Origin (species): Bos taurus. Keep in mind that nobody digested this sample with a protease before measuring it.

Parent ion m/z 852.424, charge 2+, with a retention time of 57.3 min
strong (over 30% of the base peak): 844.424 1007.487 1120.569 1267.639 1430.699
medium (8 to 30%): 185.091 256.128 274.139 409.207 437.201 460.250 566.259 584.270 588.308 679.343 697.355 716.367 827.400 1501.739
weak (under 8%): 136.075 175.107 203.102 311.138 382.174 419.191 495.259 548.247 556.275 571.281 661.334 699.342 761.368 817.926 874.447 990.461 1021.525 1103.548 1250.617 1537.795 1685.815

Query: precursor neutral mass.
Evaluating 2 × (m/z − 1.00728) gives 1702.833 Da.

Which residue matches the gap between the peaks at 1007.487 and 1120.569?
With a residue mass of 113.084, leucine or isoleucine (L/I) matches the gap of 113.082.

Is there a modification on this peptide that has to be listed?
Modifications to report: none.

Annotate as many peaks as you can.
136.08 imm. Y
175.11 a2
185.09 b2-H2O
203.10 b2
256.13 b3-H2O
274.14 b3
311.14 internal YF
382.17 internal AYF
409.21 a4
419.19 b4-H2O
437.20 b4
460.25 y4
495.26 internal AYFL
548.25 internal YQQQ
556.28 a5
566.26 b5-H2O
571.28 y5-NH3
584.27 b5
588.31 y5
679.34 b6-H2O
697.36 b6
699.34 y6-NH3
716.37 y6
827.40 y7-NH3
844.42 y7
990.46 y8-NH3
1007.49 y8
1103.55 y9-NH3
1120.57 y9
1250.62 y10-NH3
1267.64 y10
1430.70 y11
1501.74 y12

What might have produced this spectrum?
TTAYFLYQQQGRLD (99%)

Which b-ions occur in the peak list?
b2, b3, b4, b5 and b6.